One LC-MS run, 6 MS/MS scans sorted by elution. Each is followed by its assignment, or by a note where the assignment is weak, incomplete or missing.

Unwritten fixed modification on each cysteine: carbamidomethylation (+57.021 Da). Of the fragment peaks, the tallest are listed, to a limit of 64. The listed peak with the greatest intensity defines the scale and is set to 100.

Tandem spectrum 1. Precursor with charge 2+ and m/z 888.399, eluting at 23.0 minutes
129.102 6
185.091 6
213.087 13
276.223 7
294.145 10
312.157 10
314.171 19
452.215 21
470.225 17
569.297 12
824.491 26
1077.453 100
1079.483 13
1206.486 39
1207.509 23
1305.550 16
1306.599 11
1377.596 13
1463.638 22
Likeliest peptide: DPVSAVEPSNCINCGR via the M+1 peak (good)
Theoretical neutral mass: 1773.7774 Da; Backbone bonds with an ion: 5 of 15; Protein: Ion-translocating oxidoreductase complex subunit C (rnfC, B0MDN1)
Ion assignments:
129.102 6 ?
185.091 6 a2
213.087 13 b2
276.223 7 ?
294.145 10 b3-18
312.157 10 b3
314.171 19 ?
452.215 21 b5-18
470.225 17 b5
569.297 12 b6
824.491 26 ?
1077.453 100 y9
1079.483 13 ?
1206.486 39 y10
1207.509 23 ?
1305.550 16 y11
1306.599 11 ?
1377.596 13 ?
1463.638 22 y13

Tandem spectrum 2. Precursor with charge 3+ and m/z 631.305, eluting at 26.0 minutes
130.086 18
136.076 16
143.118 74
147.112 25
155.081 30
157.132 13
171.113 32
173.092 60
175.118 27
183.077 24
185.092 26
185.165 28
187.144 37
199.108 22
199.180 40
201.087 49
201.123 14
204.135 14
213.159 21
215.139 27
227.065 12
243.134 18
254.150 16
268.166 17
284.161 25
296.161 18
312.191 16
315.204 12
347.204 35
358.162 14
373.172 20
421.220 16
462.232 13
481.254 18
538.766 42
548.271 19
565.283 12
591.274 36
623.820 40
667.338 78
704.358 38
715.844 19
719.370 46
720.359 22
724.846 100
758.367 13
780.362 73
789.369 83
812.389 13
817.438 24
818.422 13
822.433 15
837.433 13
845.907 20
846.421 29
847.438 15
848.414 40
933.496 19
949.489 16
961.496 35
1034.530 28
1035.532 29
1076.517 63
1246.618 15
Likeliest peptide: EAIEDSGLDLEKEDTAR via the M+1 peak (firm)
Theoretical neutral mass: 1889.8854 Da; Backbone bonds with an ion: 13 of 16; Protein: 3-oxoacyl-[acyl-carrier-protein] synthase 2 (fabF, B0MI42)
Ion assignments:
130.086 18 ?
136.076 16 ?
143.118 74 internal-GL-28
147.112 25 ?
155.081 30 ?
157.132 13 ?
171.113 32 internal-GL
173.092 60 a2
175.118 27 y1
183.077 24 b2-18
185.092 26 ?
185.165 28 ?
187.144 37 ?
199.108 22 ?
199.180 40 ?
201.087 49 b2
201.123 14 ?
204.135 14 ?
213.159 21 ?
215.139 27 internal-IE-28
227.065 12 ?
243.134 18 internal-IE
254.150 16 ?
268.166 17 ?
284.161 25 ?
296.161 18 b3-18
312.191 16 ?
315.204 12 ?
347.204 35 y3
358.162 14 internal-IED
373.172 20 internal-KED
421.220 16 ?
462.232 13 y4
481.254 18 y8(2+)
538.766 42 y9(2+)
548.271 19 ?
565.283 12 ?
591.274 36 y5
623.820 40 y11(2+)
667.338 78 y12(2+)
704.358 38 ?
715.844 19 y13-18(2+)
719.370 46 y6
720.359 22 ?
724.846 100 y13(2+)
758.367 13 ?
780.362 73 y14-18(2+)
789.369 83 y14(2+)
812.389 13 ?
817.438 24 ?
818.422 13 ?
822.433 15 ?
837.433 13 ?
845.907 20 y15(2+)
846.421 29 ?
847.438 15 ?
848.414 40 y7
933.496 19 ?
949.489 16 ?
961.496 35 y8
1034.530 28 ?
1035.532 29 ?
1076.517 63 y9
1246.618 15 y11

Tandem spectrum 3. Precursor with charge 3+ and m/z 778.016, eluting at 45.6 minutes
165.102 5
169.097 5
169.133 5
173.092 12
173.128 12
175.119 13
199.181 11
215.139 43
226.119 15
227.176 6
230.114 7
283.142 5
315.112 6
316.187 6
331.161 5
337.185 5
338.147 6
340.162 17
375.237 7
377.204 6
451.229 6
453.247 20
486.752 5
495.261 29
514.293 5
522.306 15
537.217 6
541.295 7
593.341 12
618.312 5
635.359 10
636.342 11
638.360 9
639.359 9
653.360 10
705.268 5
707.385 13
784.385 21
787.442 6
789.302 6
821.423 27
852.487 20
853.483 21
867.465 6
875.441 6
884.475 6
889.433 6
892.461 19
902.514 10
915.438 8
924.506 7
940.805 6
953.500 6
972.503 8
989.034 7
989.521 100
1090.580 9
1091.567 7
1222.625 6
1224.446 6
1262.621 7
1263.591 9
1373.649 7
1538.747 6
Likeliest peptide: TAFCGPCFGAGDTPANNAFSIR via the M+1 peak (firm)
Theoretical neutral mass: 2330.0208 Da; Backbone bonds with an ion: 12 of 21; Protein: Aconitase domain protein (ANACAC_01202, B0MCB1)
Ion assignments:
165.102 5 ?
169.097 5 internal-PA
169.133 5 ?
173.092 12 b2
173.128 12 ?
175.119 13 y1
199.181 11 ?
215.139 43 ?
226.119 15 ?
227.176 6 ?
230.114 7 ?
283.142 5 internal-PAN
315.112 6 internal-CGP
316.187 6 ?
331.161 5 ?
337.185 5 ?
338.147 6 ?
340.162 17 ?
375.237 7 y3
377.204 6 ?
451.229 6 ?
453.247 20 ?
486.752 5 y9-17(2+)
495.261 29 y9(2+)
514.293 5 ?
522.306 15 y4
537.217 6 b5
541.295 7 ?
593.341 12 y5
618.312 5 ?
635.359 10 ?
636.342 11 ?
638.360 9 ?
639.359 9 ?
653.360 10 ?
705.268 5 ?
707.385 13 y6
784.385 21 ?
787.442 6 ?
789.302 6 ?
821.423 27 y7
852.487 20 ?
853.483 21 ?
867.465 6 ?
875.441 6 y8-17
884.475 6 ?
889.433 6 ?
892.461 19 y8
902.514 10 ?
915.438 8 ?
924.506 7 ?
940.805 6 ?
953.500 6 ?
972.503 8 y9-17
989.034 7 ?
989.521 100 y9
1090.580 9 y10
1091.567 7 ?
1222.625 6 ?
1224.446 6 ?
1262.621 7 y12
1263.591 9 ?
1373.649 7 y14-17
1538.747 6 ?

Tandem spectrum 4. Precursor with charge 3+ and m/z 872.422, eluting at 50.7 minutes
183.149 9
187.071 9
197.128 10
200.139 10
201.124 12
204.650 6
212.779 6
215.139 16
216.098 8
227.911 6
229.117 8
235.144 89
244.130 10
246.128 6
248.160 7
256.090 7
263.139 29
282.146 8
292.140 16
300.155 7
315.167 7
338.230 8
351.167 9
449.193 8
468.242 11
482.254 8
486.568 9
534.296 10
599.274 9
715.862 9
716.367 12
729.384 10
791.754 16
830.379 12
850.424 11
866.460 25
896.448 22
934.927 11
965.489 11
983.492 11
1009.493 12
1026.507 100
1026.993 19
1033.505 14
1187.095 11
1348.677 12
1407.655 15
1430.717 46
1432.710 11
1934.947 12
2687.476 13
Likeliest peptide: YVEGLSVM[Oxidation]MGTPGHIPVYNQMFK via the M+1 peak (tentative); or YVEGLSVMM[Oxidation]GTPGHIPVYNQMFK via the M+1 peak (tentative)
Protein: Cytidylate kinase (ANACAC_00425, B0MA51)
Ion assignments (best match):
183.149 9 ?
187.071 9 internal-EG
197.128 10 internal-PV
200.139 10 ?
201.124 12 internal-LS
204.650 6 ?
212.779 6 ?
215.139 16 ?
216.098 8 ?
227.911 6 ?
229.117 8 internal-VE
235.144 89 a2
244.130 10 ?
246.128 6 ?
248.160 7 ?
256.090 7 ?
263.139 29 b2
282.146 8 internal-EGL-18
292.140 16 internal-PGH
300.155 7 internal-EGL
315.167 7 ?
338.230 8 ?
351.167 9 ?
449.193 8 ?
468.242 11 ?
482.254 8 ?
486.568 9 ?
534.296 10 ?
599.274 9 ?
715.862 9 y12(2+)
716.367 12 y12(2+) iso1
729.384 10 ?
791.754 16 ?
830.379 12 y6
850.424 11 ?
866.460 25 ?
896.448 22 ?
934.927 11 ?
965.489 11 ?
983.492 11 y17(2+)
1009.493 12 y8-17
1026.507 100 y8
1026.993 19 y18(2+)
1033.505 14 ?
1187.095 11 ?
1348.677 12 ?
1407.655 15 ?
1430.717 46 y12
1432.710 11 ?
1934.947 12 ?
2687.476 13 ?

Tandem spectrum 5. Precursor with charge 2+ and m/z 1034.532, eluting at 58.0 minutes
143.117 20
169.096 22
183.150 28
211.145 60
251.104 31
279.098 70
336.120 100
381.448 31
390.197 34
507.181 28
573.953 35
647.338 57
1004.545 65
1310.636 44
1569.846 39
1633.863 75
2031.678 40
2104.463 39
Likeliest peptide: DYGVPLITGM[Oxidation]PFISGIGADK via the M+1 peak (fair); or DYGVP[Oxidation]LITGMPFISGIGADK via the M+1 peak (speculative)
Protein: Galactitol-specific phosphotransferase enzyme IIB component (gatB, B0MJL5)
Ion assignments (best match):
143.117 20 ?
169.096 22 ?
183.150 28 internal-PL-28
211.145 60 internal-PL
251.104 31 a2
279.098 70 b2
336.120 100 b3
381.448 31 ?
390.197 34 y4
507.181 28 ?
573.953 35 ?
647.338 57 y7
1004.545 65 y10
1310.636 44 ?
1569.846 39 ?
1633.863 75 ?
2031.678 40 ?
2104.463 39 ?

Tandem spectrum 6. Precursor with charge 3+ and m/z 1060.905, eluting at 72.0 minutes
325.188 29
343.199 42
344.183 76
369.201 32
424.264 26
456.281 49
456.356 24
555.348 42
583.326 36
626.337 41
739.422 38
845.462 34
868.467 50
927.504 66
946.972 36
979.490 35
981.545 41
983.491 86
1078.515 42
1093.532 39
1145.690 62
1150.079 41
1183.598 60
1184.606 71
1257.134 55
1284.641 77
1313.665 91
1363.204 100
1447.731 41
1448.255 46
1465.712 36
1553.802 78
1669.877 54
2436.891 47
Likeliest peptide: TAIGIVLEQLTDKEN[Deamidated]GVITSLDEISAVGHR via the M+1 peak (fair); or TAIGIVLEQLTDKENGVITSLDEISAVGHR via the M+2 peak (speculative)
Protein: Acetate kinase (ackA, B0M9X0)
Ion assignments (best match):
325.188 29 b4-18
343.199 42 b4
344.183 76 ?
369.201 32 y3
424.264 26 ?
456.281 49 b5
456.356 24 ?
555.348 42 b6
583.326 36 ?
626.337 41 y6
739.422 38 y7
845.462 34 ?
868.467 50 y8
927.504 66 ?
946.972 36 ?
979.490 35 ?
981.545 41 ?
983.491 86 y9
1078.515 42 ?
1093.532 39 ?
1145.690 62 ?
1150.079 41 ?
1183.598 60 y11
1184.606 71 y11 iso1
1257.134 55 ?
1284.641 77 y12
1313.665 91 ?
1363.204 100 ?
1447.731 41 y27(2+)
1448.255 46 ?
1465.712 36 ?
1553.802 78 y15
1669.877 54 ?
2436.891 47 ?

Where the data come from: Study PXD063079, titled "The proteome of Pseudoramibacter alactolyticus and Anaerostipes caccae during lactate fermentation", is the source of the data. The study covers Anaerostipes caccae and Pseudoramibacter alactolyticus. The sample: material: cells; time: mid-exponential phase. The proteins had been digested by trypsin. Recorded with HCD fragmentation (instrument: Q Exactive).